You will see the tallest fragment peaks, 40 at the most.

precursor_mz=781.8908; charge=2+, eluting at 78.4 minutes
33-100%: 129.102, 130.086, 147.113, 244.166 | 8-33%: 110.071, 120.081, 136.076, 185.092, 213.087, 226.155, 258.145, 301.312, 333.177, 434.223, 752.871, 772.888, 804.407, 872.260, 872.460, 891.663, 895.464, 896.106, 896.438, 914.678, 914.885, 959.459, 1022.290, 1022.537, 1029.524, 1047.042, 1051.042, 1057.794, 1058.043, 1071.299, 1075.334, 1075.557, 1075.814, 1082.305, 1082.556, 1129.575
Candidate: YYRYLAEVATGEK, 75%
Peak labels: 129.102 = y1-H2O, 130.086 = y1-NH3, 136.076 = imm. Y, 147.113 = y1, 258.145 = y2-H2O, 333.177 = y3, 434.223 = y4, 772.888 = parent-H2O++, 804.407 = y8, 959.459 = b7, 1129.575 = b9

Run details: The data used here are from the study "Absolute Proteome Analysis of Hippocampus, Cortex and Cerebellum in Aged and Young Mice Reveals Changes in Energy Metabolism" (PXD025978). Sample organism: Mus musculus. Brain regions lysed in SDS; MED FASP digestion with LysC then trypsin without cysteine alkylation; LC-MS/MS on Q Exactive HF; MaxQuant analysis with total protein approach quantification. Experimental condition: strain: C57BL/10J; extract: SDS lysate, MED FASP LysC and trypsin digest. Enzymatic digestion was performed using trypsin. Fragmentation by HCD; spectra measured on Q Exactive HF.